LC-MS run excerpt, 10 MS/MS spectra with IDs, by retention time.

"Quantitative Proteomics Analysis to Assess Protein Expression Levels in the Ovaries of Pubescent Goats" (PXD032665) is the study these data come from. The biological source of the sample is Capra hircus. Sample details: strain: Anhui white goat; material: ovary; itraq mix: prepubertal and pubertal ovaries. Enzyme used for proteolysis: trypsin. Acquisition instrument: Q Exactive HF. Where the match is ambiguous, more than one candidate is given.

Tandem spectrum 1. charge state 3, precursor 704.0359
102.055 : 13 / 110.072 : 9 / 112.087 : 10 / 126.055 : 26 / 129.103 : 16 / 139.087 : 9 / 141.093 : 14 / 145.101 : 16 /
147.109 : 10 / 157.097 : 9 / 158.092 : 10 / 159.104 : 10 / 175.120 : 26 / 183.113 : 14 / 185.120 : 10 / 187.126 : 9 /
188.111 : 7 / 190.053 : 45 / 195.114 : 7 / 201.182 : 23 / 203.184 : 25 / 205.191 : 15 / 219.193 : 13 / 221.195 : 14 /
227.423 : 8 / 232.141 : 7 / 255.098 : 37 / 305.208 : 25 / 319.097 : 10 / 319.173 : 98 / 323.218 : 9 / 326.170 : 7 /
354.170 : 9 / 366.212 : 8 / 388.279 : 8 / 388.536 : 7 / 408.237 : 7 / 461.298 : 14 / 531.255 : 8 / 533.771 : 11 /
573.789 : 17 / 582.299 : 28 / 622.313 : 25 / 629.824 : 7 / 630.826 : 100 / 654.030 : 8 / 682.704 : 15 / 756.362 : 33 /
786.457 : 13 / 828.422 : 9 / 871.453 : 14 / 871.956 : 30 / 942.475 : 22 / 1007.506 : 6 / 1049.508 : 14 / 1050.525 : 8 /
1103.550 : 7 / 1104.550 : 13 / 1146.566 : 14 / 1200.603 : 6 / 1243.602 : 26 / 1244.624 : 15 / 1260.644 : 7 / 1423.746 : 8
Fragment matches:
175.120  y1
232.141  y2
319.173  y3
531.255  y5
756.362  y7
533.771  y10²⁺
582.299  y11²⁺
1260.644  y12
630.826  y12²⁺
190.053  b1
319.097  b2
158.092  y1-NH3
1049.508  y10-NH3
1146.566  y11-NH3
573.789  y11-NH3²⁺
622.313  y12-NH3²⁺
255.098  b2-CH4SO
682.704  p-CH4SO³⁺
195.114  internal-PP
408.237  internal-PPGR
102.055  imm. E
112.087  imm. R-NH3
Match: [Acetyl]-M[Oxidation]EVK[iTRAQ8plex]PPPGRPQPDSGR
Confidence in the match: confident
Mass error: -4.0 ppm | Explained intensity: 50% | Cleavages seen: 10 of 15 | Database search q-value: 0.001 | Taxon: Capra hircus

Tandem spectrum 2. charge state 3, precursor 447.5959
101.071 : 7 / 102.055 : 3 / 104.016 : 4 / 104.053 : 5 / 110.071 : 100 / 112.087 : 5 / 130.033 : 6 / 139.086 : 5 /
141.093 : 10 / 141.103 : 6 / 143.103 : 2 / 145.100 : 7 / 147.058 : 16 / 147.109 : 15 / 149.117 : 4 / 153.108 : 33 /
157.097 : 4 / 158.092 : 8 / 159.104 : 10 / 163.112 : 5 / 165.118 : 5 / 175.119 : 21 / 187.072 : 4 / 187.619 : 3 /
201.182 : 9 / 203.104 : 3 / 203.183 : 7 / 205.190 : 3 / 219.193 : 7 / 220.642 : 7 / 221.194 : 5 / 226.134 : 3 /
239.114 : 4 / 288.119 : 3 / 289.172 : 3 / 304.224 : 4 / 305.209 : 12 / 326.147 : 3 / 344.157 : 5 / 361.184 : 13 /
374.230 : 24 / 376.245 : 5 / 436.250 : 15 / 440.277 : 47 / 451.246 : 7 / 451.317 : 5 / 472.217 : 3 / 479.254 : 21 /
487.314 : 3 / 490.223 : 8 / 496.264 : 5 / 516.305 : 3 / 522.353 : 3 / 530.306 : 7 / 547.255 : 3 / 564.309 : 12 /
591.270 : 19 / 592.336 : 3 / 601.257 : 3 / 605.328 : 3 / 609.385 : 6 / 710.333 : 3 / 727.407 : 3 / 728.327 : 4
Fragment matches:
451.317  y1
522.353  y2
609.385  y3
436.250  b1
564.309  b2
101.071  imm. Q
104.053  imm. M
305.209  intact tag
Match: [iTRAQ8plex]-MQPASAK[iTRAQ8plex]
Confidence in the match: probable
Mass error: -6.3 ppm | Explained intensity: 11% | Cleavages seen: 5 of 6 | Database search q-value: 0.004

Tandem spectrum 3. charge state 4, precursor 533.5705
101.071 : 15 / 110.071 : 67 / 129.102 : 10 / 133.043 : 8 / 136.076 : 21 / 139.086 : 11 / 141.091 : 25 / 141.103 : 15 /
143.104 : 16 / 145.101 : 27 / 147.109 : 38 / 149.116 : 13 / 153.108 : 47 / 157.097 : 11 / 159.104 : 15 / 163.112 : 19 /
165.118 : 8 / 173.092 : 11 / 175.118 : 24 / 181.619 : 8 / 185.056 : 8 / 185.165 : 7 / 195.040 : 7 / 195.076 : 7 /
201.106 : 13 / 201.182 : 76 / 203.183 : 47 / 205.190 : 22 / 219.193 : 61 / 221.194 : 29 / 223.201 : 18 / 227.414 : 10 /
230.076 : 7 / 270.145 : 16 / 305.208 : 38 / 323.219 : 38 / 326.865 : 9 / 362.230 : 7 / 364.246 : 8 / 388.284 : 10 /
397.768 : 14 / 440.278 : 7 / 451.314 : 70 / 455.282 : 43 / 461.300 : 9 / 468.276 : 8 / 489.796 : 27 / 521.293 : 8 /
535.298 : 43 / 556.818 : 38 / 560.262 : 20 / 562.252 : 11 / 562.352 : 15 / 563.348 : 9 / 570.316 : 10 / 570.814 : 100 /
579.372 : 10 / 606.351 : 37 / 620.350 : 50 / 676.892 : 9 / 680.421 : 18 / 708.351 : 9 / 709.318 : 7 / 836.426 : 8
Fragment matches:
451.314  y1
579.372  y2
680.421  y3
362.230  b1
397.768  b2²⁺
455.282  b3²⁺
535.298  b4²⁺
570.814  b5²⁺
620.350  b6²⁺
676.892  b7²⁺
562.352  y2-NH3
101.071  imm. Q
133.043  imm. C(cam)
305.208  intact tag
Match: [iTRAQ8plex]-GK[iTRAQ8plex]DC[Carbamidomethyl]AVIVTQK[iTRAQ8plex]
Confidence in the match: confident
Mass error: -3.3 ppm | Explained intensity: 31% | Cleavages seen: 10 of 10 | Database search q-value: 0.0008

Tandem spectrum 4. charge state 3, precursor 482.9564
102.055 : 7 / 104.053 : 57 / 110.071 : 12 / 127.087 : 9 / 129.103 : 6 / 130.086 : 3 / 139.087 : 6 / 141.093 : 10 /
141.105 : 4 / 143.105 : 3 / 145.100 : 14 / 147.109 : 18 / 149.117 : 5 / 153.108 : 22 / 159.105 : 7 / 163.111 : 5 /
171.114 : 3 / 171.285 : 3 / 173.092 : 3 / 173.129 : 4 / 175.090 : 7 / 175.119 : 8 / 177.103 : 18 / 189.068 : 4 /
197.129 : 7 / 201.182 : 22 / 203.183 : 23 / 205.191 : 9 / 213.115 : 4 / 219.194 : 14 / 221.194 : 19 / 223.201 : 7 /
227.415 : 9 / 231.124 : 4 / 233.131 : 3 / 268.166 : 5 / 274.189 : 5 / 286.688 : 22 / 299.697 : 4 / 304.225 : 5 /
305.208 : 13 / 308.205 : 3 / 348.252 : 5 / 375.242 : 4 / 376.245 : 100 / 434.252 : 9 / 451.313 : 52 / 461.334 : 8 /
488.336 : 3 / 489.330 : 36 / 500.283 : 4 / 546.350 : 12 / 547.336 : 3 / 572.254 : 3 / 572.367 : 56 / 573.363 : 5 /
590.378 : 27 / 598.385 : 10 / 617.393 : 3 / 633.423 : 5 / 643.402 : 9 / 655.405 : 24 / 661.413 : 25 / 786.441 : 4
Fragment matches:
451.313  y1
598.385  y2
299.697  y2²⁺
655.405  y3
786.441  y4
376.245  b1
489.330  b2
590.378  b3
661.413  b4
572.367  b3-H2O
643.402  b4-H2O
348.252  a1
461.334  a2
173.092  internal-TA
189.068  internal-MG
104.053  imm. M
305.208  intact tag
Match: [iTRAQ8plex]-AITAMGFK[iTRAQ8plex]
Confidence in the match: confident
Mass error: -3.6 ppm | Explained intensity: 53% | Cleavages seen: 7 of 7 | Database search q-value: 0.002 | Taxon: Capra hircus

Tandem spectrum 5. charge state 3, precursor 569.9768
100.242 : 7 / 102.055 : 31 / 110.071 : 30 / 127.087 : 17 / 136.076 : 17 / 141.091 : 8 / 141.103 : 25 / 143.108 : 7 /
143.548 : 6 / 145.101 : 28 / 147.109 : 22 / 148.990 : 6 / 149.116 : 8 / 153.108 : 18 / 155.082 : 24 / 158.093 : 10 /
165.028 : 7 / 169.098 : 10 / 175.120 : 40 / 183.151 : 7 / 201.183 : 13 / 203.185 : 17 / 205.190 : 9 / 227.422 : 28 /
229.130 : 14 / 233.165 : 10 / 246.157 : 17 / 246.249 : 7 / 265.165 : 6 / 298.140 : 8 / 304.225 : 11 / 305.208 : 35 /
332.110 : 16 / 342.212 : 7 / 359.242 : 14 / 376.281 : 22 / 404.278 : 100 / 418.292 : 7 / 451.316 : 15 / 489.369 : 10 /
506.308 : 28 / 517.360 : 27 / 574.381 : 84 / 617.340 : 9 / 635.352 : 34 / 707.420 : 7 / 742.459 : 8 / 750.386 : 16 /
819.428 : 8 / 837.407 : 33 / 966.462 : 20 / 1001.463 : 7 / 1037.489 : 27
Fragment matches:
175.120  y1
246.157  y2
359.242  y3
506.308  y4
635.352  y5
750.386  y6
837.407  y7
966.462  y8
1037.489  y9
404.278  b1
517.360  b2
574.381  b3
158.093  y1-NH3
229.130  y2-NH3
342.212  y3-NH3
617.340  y5-H2O
376.281  a1
489.369  a2
127.087  internal-GP-CO
141.103  internal-PA-CO
155.082  internal-GP
169.098  internal-PA
298.140  internal-PAE
332.110  internal-ESD
102.055  imm. E
Match: [iTRAQ8plex]-VLGPAESDEFLAR
Confidence in the match: confident
Mass error: -3.5 ppm | Explained intensity: 64% | Cleavages seen: 12 of 12 | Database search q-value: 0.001 | Taxon: Capra hircus

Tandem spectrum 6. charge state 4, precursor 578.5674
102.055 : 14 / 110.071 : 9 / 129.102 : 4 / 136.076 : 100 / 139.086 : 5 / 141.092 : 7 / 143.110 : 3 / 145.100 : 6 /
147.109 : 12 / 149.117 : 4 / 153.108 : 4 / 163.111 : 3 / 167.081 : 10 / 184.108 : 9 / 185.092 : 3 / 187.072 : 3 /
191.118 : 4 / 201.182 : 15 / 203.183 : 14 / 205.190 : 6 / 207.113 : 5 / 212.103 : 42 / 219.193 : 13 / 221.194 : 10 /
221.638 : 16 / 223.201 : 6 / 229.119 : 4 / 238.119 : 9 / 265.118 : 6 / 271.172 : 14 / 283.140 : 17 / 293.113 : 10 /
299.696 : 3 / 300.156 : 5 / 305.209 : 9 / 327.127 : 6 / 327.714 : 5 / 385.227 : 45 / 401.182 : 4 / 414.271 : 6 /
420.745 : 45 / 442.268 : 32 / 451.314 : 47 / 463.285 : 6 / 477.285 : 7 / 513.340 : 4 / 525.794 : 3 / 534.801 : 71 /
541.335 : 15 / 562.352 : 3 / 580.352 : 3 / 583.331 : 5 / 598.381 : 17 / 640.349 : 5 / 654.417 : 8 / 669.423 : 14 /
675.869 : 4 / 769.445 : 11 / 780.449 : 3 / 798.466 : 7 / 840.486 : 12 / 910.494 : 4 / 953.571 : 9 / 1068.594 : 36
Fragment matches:
451.314  y1
598.381  y2
299.696  y2²⁺
669.423  y3
798.466  y4
442.268  b1
221.638  b1²⁺
541.335  b2
271.172  b2²⁺
654.417  b3
327.714  b3²⁺
769.445  b4
385.227  b4²⁺
840.486  b5
420.745  b5²⁺
953.571  b6
477.285  b6²⁺
1068.594  b7
534.801  b7²⁺
583.331  b8²⁺
640.349  b9²⁺
675.869  b10²⁺
780.449  y4-H2O
525.794  b7-H2O²⁺
414.271  a1
513.340  a2
184.108  internal-PN-CO
212.103  internal-PN
229.119  internal-LD
265.118  internal-YE-CO
283.140  internal-PNA
293.113  internal-YE
300.156  internal-LDA
327.127  internal-DPN
102.055  imm. E
110.071  imm. H
136.076  imm. Y
305.209  intact tag
Match: [iTRAQ8plex]-HVLDALDPNAYEAFK[iTRAQ8plex]
Confidence in the match: confident
Mass error: -2.8 ppm | Explained intensity: 80% | Cleavages seen: 14 of 14 | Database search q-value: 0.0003

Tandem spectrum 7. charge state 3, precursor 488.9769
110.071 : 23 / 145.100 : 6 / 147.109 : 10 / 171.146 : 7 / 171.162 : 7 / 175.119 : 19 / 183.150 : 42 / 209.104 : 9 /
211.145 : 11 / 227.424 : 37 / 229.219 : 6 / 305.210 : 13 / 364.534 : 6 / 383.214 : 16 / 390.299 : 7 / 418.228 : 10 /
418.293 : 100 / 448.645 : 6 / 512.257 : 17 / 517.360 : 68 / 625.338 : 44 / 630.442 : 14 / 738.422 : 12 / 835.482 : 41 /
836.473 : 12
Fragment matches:
175.119  y1
383.214  y3
512.257  y4
625.338  y5
738.422  y6
835.482  y7
418.293  b1
517.360  b2
630.442  b3
390.299  a1
183.150  internal-IP-CO
209.104  internal-AH
211.145  internal-IP
110.071  imm. H
305.210  intact tag
Match: [iTRAQ8plex]-LVIPILEAHR
Confidence in the match: confident
Mass error: -2.9 ppm | Explained intensity: 80% | Cleavages seen: 8 of 9 | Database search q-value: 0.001

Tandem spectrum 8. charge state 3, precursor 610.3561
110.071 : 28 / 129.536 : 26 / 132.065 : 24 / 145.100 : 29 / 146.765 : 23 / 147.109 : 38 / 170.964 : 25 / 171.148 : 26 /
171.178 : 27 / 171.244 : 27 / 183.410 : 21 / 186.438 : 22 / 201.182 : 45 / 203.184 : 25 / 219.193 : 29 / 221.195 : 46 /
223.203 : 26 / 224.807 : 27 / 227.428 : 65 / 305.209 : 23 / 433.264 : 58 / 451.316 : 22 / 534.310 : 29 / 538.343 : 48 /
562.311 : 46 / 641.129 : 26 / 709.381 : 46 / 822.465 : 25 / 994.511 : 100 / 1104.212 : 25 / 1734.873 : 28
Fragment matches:
451.316  y1
538.343  y2
433.264  b1
562.311  b2
709.381  b3
822.465  b4
994.511  b6
534.310  a2
305.209  intact tag
Match: [iTRAQ8plex]-QEFIDGILASK[iTRAQ8plex]
Confidence in the match: confident
Mass error: -5.0 ppm | Explained intensity: 38% | Cleavages seen: 7 of 10 | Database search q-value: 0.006

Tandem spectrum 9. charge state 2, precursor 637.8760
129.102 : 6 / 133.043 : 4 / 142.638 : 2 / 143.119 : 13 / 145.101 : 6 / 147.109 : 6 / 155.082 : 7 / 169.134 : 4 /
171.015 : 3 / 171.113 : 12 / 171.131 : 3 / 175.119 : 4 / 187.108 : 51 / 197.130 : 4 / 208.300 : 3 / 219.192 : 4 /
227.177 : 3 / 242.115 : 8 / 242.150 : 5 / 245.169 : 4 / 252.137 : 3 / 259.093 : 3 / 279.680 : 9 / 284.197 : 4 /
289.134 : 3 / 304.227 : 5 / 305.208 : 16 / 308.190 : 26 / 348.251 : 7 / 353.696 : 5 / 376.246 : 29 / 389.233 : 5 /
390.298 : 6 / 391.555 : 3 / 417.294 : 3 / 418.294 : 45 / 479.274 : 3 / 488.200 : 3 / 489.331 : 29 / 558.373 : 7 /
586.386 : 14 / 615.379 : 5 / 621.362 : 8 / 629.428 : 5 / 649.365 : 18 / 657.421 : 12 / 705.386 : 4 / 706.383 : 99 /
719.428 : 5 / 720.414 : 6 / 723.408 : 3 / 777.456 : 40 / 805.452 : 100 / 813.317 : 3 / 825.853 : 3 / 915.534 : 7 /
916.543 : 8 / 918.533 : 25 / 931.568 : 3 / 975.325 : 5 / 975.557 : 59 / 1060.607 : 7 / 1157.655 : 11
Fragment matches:
187.108  y2
418.294  b1
489.331  b2
649.365  b3
706.383  b4
805.452  b5
918.533  b6
975.557  b7
390.298  a1
621.362  a3
777.456  a5
143.119  internal-IG-CO
171.113  internal-IG
242.150  internal-GIA
284.197  internal-IGI
133.043  imm. C(cam)
Match: [iTRAQ8plex]-LAC[Carbamidomethyl]GVIGIAP
Confidence in the match: confident
Mass error: +0.3 ppm | Explained intensity: 63% | Cleavages seen: 8 of 9 | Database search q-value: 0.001

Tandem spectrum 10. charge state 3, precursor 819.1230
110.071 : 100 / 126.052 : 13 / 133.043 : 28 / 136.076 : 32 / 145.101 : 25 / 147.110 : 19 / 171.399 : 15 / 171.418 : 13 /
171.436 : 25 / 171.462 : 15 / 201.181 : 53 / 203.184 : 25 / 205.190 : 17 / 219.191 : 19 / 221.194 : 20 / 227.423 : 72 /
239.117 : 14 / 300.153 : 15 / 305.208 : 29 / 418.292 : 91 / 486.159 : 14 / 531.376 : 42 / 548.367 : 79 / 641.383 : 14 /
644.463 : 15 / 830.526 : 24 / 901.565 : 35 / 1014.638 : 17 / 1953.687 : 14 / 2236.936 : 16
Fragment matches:
548.367  y2
418.292  b1
531.376  b2
644.463  b3
830.526  b5
901.565  b6
1014.638  b7
300.153  internal-LAD
110.071  imm. H
133.043  imm. C(cam)
136.076  imm. Y
305.208  intact tag
Match: [iTRAQ8plex]-LILADALC[Carbamidomethyl]YAHTFNPK[iTRAQ8plex]
Confidence in the match: probable
Mass error: -3.4 ppm | Explained intensity: 56% | Cleavages seen: 7 of 15 | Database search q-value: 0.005